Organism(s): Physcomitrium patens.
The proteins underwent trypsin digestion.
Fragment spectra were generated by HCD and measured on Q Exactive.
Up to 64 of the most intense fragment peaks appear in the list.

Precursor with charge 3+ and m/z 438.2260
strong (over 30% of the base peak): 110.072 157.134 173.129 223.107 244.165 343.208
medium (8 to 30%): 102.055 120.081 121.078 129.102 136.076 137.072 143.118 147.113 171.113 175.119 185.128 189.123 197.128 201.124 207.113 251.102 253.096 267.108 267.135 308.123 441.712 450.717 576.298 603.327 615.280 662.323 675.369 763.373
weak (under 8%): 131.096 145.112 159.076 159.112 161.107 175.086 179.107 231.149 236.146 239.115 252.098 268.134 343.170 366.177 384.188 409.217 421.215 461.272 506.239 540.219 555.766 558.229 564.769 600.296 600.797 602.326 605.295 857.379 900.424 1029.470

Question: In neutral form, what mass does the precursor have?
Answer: 1311.656 Da, where the mass equals 3 times (m/z − 1.00728).

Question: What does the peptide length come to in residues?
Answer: Residue count: 12.

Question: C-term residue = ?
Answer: Residue: arginine (R).

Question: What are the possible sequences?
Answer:
#1 LAVEHTGFDPAR - 99%

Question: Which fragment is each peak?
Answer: {"102.055": "Imm-E", "110.072": "Imm-H", "120.081": "Imm-F", "157.134": "a2", "175.119": "y1", "185.128": "b2", "343.208": "y3", "366.177": "internal VEH", "441.712": "y8-18^2", "450.717": "y8^2", "506.239": "y9-18^2", "555.766": "y10-18^2", "564.769": "y10^2", "600.296": "y11^2", "600.797": "y11^2 M+1", "605.295": "y5", "662.323": "y6", "763.373": "y7", "900.424": "y8", "1029.470": "y9"}

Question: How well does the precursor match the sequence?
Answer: Computed m/z 438.2263, giving -0.7 ppm error.